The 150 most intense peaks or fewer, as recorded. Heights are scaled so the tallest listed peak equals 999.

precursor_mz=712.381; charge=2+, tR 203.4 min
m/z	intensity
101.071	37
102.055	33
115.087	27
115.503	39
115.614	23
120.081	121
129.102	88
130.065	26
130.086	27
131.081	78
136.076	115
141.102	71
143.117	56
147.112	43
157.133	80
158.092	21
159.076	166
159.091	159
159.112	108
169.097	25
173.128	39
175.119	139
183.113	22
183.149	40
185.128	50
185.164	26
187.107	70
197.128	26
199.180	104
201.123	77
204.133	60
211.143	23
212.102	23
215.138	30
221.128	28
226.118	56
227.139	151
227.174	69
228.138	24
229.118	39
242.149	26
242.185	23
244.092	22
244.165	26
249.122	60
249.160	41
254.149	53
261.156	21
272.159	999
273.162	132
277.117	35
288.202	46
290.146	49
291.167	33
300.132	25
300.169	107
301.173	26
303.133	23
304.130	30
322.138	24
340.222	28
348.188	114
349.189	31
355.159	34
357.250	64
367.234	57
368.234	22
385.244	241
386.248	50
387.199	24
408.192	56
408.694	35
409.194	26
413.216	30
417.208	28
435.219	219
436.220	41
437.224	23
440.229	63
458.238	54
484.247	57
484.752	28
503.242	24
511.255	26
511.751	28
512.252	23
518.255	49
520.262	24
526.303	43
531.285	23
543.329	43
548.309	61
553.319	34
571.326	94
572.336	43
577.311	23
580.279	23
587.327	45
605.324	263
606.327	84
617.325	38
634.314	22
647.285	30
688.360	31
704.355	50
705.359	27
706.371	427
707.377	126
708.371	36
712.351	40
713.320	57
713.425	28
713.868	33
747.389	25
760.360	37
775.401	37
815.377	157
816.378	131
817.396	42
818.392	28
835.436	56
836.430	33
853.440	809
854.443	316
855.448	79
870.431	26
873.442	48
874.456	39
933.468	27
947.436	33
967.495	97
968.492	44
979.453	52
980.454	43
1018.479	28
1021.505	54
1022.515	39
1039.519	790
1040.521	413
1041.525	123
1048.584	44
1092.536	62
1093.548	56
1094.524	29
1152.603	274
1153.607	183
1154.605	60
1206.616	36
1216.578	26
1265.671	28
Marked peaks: 147.112 -> y1; 204.133 -> y2; 291.167 -> y3; 348.188 -> y4; 435.219 -> y5; 548.309 -> y6; 605.324 -> y7; 706.371 -> y8; 853.440 -> y9; 1039.519 -> y10; 520.262 -> y10++; 1152.603 -> y11; 159.076 -> b2; 272.159 -> b3; 385.244 -> b4; 571.326 -> b5; 129.102 -> y1-H2O; 130.086 -> y1-NH3; 187.107 -> y2-NH3; 417.208 -> y5-H2O; 688.360 -> y8-H2O; 835.436 -> y9-H2O; 1021.505 -> y10-H2O; 511.255 -> y10-H2O++; 511.751 -> y10-NH3++; 254.149 -> b3-H2O; 367.234 -> b4-H2O; 131.081 -> a2; 244.165 -> a3; 357.250 -> a4; 543.329 -> a5; 157.133 -> internal AI-CO; 173.128 -> internal LS-CO; 183.113 -> internal LS-H2O; 185.128 -> internal AI; 199.180 -> internal IL-CO; 201.123 -> internal LS; 221.128 -> internal FT-CO; 227.174 -> internal IL; 249.122 -> internal FT; 300.169 -> internal LW; 120.081 -> imm(F); 159.091 -> imm(W); 273.162 -> b3 iso1; 301.173 -> internal LW iso1; 349.189 -> y4 iso1; 368.234 -> b4-H2O iso1; 386.248 -> b4 iso1; 436.220 -> y5 iso1; 437.224 -> y5 iso2; 512.252 -> y10-NH3++ iso1; 606.327 -> y7 iso1; 707.377 -> y8 iso1; 854.443 -> y9 iso1; 855.448 -> y9 iso2; 1022.515 -> y10-H2O iso1; 1040.521 -> y10 iso1; 1041.525 -> y10 iso2; 1153.607 -> y11 iso1; 1154.605 -> y11 iso2
Candidate: SAILWFTGLSGSGK
Certainty: 99%
Formula: C66H102N16O19
Explained intensity: 68%
Bonds covered: 12 of 13
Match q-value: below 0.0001
Neutral mass: 1422.747 Da
Residues whose order the peaks leave open: S1-A2

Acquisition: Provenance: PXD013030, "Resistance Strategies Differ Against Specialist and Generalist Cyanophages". The digesting enzyme was trypsin. For these measurements the instrument was Q Exactive and fragmentation was done by HCD.